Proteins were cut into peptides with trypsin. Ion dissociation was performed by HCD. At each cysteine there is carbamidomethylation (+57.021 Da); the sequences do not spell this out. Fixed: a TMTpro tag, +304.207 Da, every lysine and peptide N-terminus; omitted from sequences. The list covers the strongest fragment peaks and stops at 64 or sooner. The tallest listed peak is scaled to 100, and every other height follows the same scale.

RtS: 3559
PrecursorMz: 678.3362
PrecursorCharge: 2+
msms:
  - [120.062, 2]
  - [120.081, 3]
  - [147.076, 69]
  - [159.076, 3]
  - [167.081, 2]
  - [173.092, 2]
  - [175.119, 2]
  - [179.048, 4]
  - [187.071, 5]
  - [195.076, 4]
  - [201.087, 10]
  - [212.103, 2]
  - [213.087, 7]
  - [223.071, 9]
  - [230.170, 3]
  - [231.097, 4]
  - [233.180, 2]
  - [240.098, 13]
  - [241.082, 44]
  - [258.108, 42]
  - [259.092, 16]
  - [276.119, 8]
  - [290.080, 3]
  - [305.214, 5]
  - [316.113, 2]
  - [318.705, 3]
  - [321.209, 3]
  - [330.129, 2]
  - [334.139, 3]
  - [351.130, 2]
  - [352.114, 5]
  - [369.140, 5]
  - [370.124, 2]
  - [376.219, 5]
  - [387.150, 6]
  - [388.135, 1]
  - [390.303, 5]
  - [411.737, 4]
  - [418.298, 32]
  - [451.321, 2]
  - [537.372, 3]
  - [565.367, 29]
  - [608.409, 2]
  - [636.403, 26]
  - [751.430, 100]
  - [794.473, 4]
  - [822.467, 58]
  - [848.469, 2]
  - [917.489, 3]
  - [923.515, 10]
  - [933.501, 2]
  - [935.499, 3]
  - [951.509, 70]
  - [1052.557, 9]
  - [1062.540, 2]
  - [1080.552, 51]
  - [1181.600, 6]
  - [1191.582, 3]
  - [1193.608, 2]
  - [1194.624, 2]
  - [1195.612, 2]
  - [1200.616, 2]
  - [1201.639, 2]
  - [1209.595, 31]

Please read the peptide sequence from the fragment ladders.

With m/z 678.3362 and charge 2+, the precursor has a neutral mass of 1354.658 Da.

The b series goes from the N-terminus, and its starting value is a proton (1.007):
b1 418.298: +417.291 = L/I with the terminal +304.21
b2 565.367: +147.069 = F
b3 636.403: +71.036 = A
b4 751.430: +115.027 = D
b5 822.467: +71.037 = A
b6 951.509: +129.042 = E
b7 1080.552: +129.043 = E
b8 1209.595: +129.043 = E
The last b ion falls 128.06 short of MH+ minus water, which corresponds to Q

Matched peptide: LFADAEEEQ. Calculated mass: 1354.658 Da. These steps cannot tell L from I.

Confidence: 99%
Peak annotations:
- y1, 147.076
- y2, 276.119
- b1, 418.298
- b2, 565.367
- b3, 636.403
- b4, 751.430
- b5, 822.467
- b6, 951.509
- b7, 1080.552
- b8, 1209.595
- y2-H2O, 258.108
- y2-NH3, 259.092
- y3-H2O, 387.150
- y3-NH3, 388.135
- b6-H2O, 933.501
- b7-H2O, 1062.540
- b8-H2O, 1191.582
- a1, 390.303
- a2, 537.372
- a3, 608.409
- a5, 794.473
- a6, 923.515
- a7, 1052.557
- a8, 1181.600
- AD-CO internal, 159.076
- AE-CO internal, 173.092
- AD internal, 187.071
- AE internal, 201.087
- DAE internal, 316.113
- AEE internal, 330.129
- FAD internal, 334.139
- imm. F, 120.081
- whole tag, 305.214